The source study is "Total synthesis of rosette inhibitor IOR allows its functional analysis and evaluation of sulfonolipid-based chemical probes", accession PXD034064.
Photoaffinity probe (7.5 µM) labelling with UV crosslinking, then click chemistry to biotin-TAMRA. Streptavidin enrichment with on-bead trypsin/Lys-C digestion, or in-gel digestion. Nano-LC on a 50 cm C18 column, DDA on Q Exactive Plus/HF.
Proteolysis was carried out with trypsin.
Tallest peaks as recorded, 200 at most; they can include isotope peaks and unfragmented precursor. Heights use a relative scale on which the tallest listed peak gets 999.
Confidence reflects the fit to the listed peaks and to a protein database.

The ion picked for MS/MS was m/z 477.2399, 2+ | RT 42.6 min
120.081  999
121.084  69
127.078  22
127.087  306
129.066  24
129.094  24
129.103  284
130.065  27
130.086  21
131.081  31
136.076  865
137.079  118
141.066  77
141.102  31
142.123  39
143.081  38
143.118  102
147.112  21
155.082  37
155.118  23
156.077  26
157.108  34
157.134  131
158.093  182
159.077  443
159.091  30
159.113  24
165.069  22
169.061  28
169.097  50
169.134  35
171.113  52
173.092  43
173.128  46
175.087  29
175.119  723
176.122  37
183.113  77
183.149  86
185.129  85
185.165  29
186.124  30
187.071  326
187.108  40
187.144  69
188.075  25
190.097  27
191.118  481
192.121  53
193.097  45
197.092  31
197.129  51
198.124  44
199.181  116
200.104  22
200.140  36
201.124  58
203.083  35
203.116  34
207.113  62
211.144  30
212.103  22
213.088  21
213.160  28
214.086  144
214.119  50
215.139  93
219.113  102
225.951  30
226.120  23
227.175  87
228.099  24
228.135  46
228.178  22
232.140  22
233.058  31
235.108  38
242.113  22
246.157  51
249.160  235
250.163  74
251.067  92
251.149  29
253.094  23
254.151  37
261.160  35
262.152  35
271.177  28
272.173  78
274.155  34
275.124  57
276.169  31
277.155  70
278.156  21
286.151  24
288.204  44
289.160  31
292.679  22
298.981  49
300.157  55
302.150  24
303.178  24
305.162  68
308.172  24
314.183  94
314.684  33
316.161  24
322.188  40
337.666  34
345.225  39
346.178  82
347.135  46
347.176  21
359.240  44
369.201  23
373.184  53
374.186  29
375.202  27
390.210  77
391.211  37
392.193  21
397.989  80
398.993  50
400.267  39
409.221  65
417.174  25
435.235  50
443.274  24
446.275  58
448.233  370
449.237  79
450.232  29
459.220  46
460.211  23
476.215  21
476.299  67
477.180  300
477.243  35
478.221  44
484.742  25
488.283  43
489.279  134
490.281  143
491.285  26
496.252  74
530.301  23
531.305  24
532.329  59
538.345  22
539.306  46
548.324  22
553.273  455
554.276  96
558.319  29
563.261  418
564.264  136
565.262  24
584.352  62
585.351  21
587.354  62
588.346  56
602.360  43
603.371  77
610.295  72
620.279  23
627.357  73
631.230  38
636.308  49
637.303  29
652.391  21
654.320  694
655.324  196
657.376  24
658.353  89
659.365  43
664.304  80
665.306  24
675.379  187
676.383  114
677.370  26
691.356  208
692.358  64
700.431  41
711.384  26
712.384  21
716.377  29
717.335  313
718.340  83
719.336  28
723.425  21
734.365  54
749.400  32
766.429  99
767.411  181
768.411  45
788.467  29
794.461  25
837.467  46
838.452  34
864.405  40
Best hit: DALTGSSFR (almost certain, 99%)
Theoretical neutral mass: 952.4614 Da
Error: +4.0 ppm
Bond coverage: 8 of 8
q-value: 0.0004
Source protein: Uncharacterized protein (PTSG_00351, F2TW86)
Location: 44-52
Measured neutral mass: 952.465 Da
Order not fixed by the main ion series: none
Annotation: 120.081 [imm(F)], 121.084 [imm(F) iso1], 157.108 [y1-H2O+], 158.093 [y1-NH3+], 159.077 [a2+], 169.061 [b2-H2O+], 175.119 [y1+], 176.122 [y1+ iso1], 187.071 [b2+], 188.075 [b2+ iso1], 300.157 [b3+], 305.162 [y2-NH3+], 322.188 [y2+], 375.202 [y7-H2O++], 391.211 [y3-H2O+], 392.193 [y3-NH3+], 409.221 [y3+], 496.252 [y4+], 553.273 [y5+], 554.276 [y5+ iso1], 636.308 [y6-H2O+], 654.320 [y6+], 655.324 [y6+ iso1], 749.400 [y7-H2O+], 767.411 [y7+], 768.411 [y7+ iso1], 838.452 [y8+]
Probably co-isolated: YLSVVTGGR/2 at m/z 476.27, with 232.140 [y2+], 277.155 [b2+], 289.160 [y3+], 390.210 [y4+], 489.279 [y5+], 588.346 [y6+], 675.379 [y7+], 788.467 [y8+]